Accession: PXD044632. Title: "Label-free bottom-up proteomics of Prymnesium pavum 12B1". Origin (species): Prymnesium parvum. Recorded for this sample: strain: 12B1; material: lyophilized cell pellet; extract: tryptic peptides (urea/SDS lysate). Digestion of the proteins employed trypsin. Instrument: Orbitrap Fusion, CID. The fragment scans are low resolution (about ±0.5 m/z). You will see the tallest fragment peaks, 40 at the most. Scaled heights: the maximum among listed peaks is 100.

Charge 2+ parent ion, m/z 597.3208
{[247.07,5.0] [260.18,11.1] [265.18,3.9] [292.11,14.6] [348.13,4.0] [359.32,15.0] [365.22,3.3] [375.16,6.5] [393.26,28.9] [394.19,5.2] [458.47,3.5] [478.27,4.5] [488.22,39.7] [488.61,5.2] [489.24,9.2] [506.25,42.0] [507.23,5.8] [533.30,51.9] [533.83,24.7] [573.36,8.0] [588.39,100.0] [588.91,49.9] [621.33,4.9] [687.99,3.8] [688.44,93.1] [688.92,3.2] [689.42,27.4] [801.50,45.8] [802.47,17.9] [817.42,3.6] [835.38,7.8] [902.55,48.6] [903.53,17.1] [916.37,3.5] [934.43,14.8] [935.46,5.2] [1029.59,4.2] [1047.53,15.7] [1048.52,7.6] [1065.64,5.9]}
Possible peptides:
* GAYTIDDVVLK	very strong, 99%
Calculated monoisotopic mass: 1192.6340 Da
Share of listed intensity explained: 81%
Backbone bonds with an ion: 9 of 10
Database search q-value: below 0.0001
Residues the ladder does not order: G1-A2
What each peak is: 260.18 = y2, 292.11 = b3, 359.32 = y3, 365.22 = a4, 375.16 = b4-H2O, 393.26 = b4, 394.19 = b4 iso1, 458.47 = y4, 478.27 = a5, 488.22 = b5-H2O, 506.25 = b5, 507.23 = b5 iso1, 533.30 = y9(2+), 573.36 = y5, 588.39 = precursor-H2O(2+), 621.33 = b6, 688.44 = y6, 801.50 = y7, 802.47 = y7 iso1, 817.42 = b8-H2O, 835.38 = b8, 902.55 = y8, 903.53 = y8 iso1, 916.37 = b9-H2O, 934.43 = b9, 935.46 = b9 iso1, 1029.59 = b10-H2O, 1047.53 = b10, 1065.64 = y9